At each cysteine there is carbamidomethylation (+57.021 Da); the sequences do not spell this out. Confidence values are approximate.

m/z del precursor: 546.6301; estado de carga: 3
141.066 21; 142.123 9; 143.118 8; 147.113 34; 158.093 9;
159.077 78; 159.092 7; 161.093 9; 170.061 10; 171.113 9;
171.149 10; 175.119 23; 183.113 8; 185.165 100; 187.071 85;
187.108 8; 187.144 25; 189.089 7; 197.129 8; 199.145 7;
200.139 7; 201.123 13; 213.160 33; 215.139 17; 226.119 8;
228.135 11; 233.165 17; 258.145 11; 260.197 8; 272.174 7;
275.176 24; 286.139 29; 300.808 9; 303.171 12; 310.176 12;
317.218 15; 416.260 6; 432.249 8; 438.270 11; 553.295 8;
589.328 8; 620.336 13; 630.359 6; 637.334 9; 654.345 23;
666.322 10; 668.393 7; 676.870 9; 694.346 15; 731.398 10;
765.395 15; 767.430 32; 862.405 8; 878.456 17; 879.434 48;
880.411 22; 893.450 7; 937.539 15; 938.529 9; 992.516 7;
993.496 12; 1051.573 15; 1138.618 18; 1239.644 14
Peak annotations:
147.113 y1
159.077 a2
187.071 b2
258.145 a3
286.139 b3
310.176 y2
432.249 y7-NH3 2+
438.270 y3
553.295 y4
620.336 y11 2+
654.345 y5
676.870 y12 2+
767.430 y6
937.539 y8
1051.573 y9
1138.618 y10
1239.644 y11
Peptide matches:
1. DAVITSNGLLTDKYK 99%
Theoretical neutral mass: 1636.8672 Da
Backbone bonds with an ion: 12 of 14
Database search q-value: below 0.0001
Source protein: Alpha-aminoadipic semialdehyde synthase, mitochondrial (Aass, A2VCW9)
Residues: 446-460
Observed mass: 1636.868 Da
Order taken from the database: D1-A2, G8-L9

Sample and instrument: Biological source: Rattus norvegicus. Recorded for this sample: strain: Sprague-Dawley; material: liver; treatment: disulfiram; dose: 100 mg/kg body weight; medium: standard diet; time: 12 weeks. enzyme=trypsin. Mass spectrometer: Q Exactive. Fragmentation method: HCD.